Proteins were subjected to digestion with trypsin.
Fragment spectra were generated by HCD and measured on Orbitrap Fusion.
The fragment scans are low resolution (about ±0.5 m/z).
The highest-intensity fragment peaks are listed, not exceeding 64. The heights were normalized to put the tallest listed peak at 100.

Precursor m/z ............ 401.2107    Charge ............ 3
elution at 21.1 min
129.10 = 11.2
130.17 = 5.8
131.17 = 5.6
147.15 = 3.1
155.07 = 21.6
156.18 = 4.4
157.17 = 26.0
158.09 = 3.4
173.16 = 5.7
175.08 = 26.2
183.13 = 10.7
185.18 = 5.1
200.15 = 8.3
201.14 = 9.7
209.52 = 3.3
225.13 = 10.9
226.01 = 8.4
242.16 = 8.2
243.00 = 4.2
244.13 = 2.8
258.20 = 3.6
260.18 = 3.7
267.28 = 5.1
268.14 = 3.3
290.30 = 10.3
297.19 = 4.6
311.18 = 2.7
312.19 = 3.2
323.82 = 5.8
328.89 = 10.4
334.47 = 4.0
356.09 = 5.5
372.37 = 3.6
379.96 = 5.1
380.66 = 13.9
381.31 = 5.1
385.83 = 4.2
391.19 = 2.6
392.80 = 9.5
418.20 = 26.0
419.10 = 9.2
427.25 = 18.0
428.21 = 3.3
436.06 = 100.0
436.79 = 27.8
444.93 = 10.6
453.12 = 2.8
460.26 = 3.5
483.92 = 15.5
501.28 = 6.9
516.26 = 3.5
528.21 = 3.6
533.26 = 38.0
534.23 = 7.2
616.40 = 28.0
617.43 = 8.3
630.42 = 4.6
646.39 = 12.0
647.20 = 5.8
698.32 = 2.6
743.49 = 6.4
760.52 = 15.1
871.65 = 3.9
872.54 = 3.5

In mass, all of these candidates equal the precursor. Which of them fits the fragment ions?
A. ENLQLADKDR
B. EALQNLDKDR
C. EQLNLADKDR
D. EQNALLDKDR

Option: B; peptide: EALQNLDKDR. Ion types: b and y; matched: 7 for A, 13 for B, 7 for C and 11 for D.

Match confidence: 0.99
What each peak is: 157.17 = y1-H2O | 173.16 = a2 | 175.08 = y1 | 183.13 = b2-H2O | 201.14 = b2 | 290.30 = y2 | 323.82 = y5++ | 380.66 = y6++ | 392.80 = b7++ | 418.20 = y3 | 419.10 = y3 M+1 | 436.06 = y7-H2O++ | 444.93 = y7++ | 501.28 = y8++ | 516.26 = y4-NH3 | 533.26 = y4 | 534.23 = y4 M+1 | 646.39 = y5 | 647.20 = y5 M+1 | 760.52 = y6